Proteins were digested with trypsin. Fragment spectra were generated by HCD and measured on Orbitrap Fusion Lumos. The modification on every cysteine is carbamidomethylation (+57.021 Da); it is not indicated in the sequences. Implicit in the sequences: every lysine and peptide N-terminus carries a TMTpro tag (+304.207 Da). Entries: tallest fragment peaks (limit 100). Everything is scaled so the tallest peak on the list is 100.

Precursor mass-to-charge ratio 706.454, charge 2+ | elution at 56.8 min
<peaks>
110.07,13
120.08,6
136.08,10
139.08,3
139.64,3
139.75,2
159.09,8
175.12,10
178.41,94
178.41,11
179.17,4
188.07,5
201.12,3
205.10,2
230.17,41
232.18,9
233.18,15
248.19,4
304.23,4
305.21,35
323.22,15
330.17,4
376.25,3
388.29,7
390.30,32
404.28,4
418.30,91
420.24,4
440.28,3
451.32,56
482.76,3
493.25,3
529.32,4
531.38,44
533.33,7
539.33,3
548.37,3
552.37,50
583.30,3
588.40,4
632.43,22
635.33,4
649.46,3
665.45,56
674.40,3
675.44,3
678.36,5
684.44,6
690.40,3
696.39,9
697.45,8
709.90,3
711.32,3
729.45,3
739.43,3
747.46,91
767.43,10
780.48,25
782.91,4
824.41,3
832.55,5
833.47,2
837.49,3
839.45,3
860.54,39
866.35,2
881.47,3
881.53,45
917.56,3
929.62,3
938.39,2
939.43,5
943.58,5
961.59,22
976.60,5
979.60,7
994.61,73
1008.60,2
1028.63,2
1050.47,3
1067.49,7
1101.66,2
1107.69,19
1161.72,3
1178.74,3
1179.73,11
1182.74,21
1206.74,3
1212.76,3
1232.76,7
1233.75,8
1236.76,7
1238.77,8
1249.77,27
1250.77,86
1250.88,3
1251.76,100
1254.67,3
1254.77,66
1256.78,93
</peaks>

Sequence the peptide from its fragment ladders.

The precursor sits at m/z 706.454 with charge 2+, so the neutral mass is 1410.893 Da.

y ions in order from the C-terminus, measured from water plus a proton (19.018):
y1 451.32: +432.30 = K(+304.21)
y2 552.37: +101.05 = T
y3 665.45: +113.08 = L/I
y4 780.48: +115.03 = D
y5 881.53: +101.05 = T
y6 994.61: +113.08 = L/I
Remaining mass between the last y ion and MH+: 417.29 = L/I with the terminal +304.21

b series, reading in from the N-terminus, initial value a proton (1.007):
b1 418.30: +417.29 = L/I with the terminal +304.21
b2 531.38: +113.08 = L/I
b3 632.43: +101.05 = T
b4 747.46: +115.03 = D
b5 860.54: +113.08 = L/I
b6 961.59: +101.05 = T
The last b ion falls 432.30 short of MH+ minus water, which corresponds to K(+304.21)

ILTDITK matches; calculated mass 1410.894 Da. The mass differences alone cannot distinguish L from I.

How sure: 99%
What each peak is:
* 305.21 = tag ion
* 330.17 = int. LTD
* 390.30 = a1
* 418.30 = b1
* 451.32 = y1
* 531.38 = b2
* 552.37 = y2
* 632.43 = b3
* 665.45 = y3
* 697.45 = p-H2O^2+
* 729.45 = b4-H2O
* 747.46 = b4
* 780.48 = y4
* 832.55 = a5
* 860.54 = b5
* 881.53 = y5
* 943.58 = b6-H2O
* 961.59 = b6
* 976.60 = y6-H2O
* 994.61 = y6